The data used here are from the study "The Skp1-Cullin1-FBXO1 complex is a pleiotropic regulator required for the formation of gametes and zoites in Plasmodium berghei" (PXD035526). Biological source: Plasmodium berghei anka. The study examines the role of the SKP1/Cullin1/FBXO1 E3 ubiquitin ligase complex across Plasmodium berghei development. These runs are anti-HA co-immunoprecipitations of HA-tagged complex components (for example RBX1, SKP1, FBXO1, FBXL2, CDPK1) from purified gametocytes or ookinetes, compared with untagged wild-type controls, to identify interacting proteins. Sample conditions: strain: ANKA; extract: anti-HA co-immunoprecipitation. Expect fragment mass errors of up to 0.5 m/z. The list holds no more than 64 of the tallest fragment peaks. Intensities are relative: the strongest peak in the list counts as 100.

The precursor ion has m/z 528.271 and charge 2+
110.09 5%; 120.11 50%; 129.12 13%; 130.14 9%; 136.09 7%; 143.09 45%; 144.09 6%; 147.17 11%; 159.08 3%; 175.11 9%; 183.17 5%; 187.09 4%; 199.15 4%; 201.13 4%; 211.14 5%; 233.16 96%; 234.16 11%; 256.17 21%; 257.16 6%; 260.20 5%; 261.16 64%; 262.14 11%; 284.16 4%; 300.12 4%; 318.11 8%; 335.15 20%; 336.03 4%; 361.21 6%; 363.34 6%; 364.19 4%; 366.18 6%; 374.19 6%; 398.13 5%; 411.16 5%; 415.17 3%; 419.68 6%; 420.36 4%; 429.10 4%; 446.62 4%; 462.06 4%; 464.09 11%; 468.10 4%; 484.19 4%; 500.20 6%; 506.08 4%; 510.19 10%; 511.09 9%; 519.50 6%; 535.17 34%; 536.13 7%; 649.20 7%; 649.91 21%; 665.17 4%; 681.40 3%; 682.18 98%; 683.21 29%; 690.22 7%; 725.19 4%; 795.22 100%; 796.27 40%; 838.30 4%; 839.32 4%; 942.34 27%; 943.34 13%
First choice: IFIFAEC[+57.0215]R (99%)
Matched intensity: 65% | Cleavages seen: 7 of 7 | Observed mass: 1054.527 Da | Residues the ladder does not order: none
Fragment ions:
175.11 y(1)
335.15 y(2)
464.09 y(3)
535.17 y(4)
682.18 y(5)
795.22 y(6)
398.13 y(6)²⁺
942.34 y(7)
261.16 b(2)
374.19 b(3)
318.11 y(2)-NH3
665.17 y(5)-NH3
233.16 a(2)
120.11 immonium F
536.13 y(4) iso1
683.21 y(5) iso1
796.27 y(6) iso1
943.34 y(7) iso1